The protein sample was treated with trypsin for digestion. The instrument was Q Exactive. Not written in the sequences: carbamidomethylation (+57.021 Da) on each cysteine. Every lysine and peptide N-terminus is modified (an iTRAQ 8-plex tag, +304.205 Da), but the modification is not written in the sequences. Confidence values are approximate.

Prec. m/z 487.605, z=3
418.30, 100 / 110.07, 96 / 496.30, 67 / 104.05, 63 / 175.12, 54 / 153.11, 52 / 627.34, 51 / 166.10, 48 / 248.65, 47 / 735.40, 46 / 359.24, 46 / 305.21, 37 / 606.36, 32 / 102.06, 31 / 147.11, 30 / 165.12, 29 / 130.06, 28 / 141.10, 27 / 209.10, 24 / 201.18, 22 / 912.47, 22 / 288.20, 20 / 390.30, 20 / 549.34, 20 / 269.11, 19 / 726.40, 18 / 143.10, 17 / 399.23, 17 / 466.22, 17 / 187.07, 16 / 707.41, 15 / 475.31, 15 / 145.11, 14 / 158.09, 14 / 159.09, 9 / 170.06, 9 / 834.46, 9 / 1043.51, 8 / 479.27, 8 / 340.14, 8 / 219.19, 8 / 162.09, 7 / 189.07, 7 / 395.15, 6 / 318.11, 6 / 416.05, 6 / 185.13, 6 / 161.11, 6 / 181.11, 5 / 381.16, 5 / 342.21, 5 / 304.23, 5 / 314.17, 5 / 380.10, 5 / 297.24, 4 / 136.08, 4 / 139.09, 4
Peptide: IMGEVMHALR
Reliability: 0.99
Modifications: only the fixed ones | Chemical formula: C56[13C]7H109N18[15N]O16S2 | Explained intensity: 70% | Backbone bonds with an ion: 9 of 9 | Measured neutral mass: 1459.793 Da | Order taken from the database: none
Peak identities:
immonium E: 102.06
immonium M: 104.05
immonium H: 110.07
y1-NH3: 158.09
y1: 175.12
internal HA-CO: 181.11
internal AL: 185.13
internal GE: 187.07
internal MG: 189.07
internal HA: 209.10
y4++: 248.65
internal MH: 269.11
y2: 288.20
whole tag: 305.21
y5++: 314.17
internal MGE: 318.11
internal MHA: 340.14
y3-NH3: 342.21
y3: 359.24
a1: 390.30
b1: 418.30
y4-NH3: 479.27
y4: 496.30
b2: 549.34
b3: 606.36
y5: 627.34
a4: 707.41
y6: 726.40
b4: 735.40
b5: 834.46
y8: 912.47
y9: 1043.51